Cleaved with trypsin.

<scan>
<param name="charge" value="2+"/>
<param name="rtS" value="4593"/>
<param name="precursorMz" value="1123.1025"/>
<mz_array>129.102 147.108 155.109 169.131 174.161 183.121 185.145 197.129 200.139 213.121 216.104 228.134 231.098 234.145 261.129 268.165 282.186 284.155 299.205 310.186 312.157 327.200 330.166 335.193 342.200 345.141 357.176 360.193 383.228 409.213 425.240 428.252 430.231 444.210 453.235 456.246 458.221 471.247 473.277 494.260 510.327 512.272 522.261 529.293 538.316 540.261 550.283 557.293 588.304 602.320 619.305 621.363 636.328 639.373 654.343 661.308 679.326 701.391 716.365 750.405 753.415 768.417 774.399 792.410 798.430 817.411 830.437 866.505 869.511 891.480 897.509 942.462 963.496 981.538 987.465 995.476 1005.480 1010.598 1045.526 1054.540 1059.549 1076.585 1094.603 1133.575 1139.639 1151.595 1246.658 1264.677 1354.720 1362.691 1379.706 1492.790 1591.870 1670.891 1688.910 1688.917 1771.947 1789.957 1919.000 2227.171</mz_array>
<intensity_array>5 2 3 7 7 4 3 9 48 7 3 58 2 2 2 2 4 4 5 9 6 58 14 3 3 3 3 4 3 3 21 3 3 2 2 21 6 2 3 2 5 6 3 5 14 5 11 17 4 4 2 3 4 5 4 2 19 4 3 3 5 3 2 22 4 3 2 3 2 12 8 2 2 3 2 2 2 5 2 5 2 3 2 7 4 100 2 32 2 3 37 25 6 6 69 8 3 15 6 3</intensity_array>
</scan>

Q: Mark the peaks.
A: y10+ at 1151.595; y15+ at 1688.910; b2+ at 228.134; b3+ at 327.200; a2+ at 200.139; y12+ at 1379.706; y11+ at 1264.677; y13+ at 1492.790; y7+ at 792.410; internal PVID at 425.240; b4+ at 456.246; y6+ at 679.326; b5+ at 557.293; y16+ at 1789.957; internal VET at 330.166; y8+ at 891.480; y5+ at 550.283; internal PV at 197.129; y10-H2O+ at 1133.575; internal VET-H2O at 312.157; internal IENT at 458.221; y14+ at 1591.870; y15-H2O+ at 1670.891; y17+ at 1919.000; y1-H2O+ at 129.102; a3+ at 299.205; b5-NH3+ at 540.261; b7+ at 753.415; y9+ at 1054.540; internal PYVIE at 602.320; b6+ at 654.343; internal PYV at 360.193; internal ENT at 345.141; internal PYVIEN at 716.365; a4+ at 428.252; internal LVE at 342.200; b8+ at 866.505; internal LPYV at 473.277; y16-H2O+ at 1771.947; y12-NH3+ at 1362.691; y3+ at 335.193; internal IEN at 357.176; internal ET at 231.098; b10+ at 1094.603; y11-H2O+ at 1246.658; b12+ at 1354.720; y2+ at 234.145; y7-H2O+ at 774.399

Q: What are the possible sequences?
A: {"NLVETPVIDLPYVIENTTSK": 0.99}

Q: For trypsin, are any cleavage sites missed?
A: No site was missed.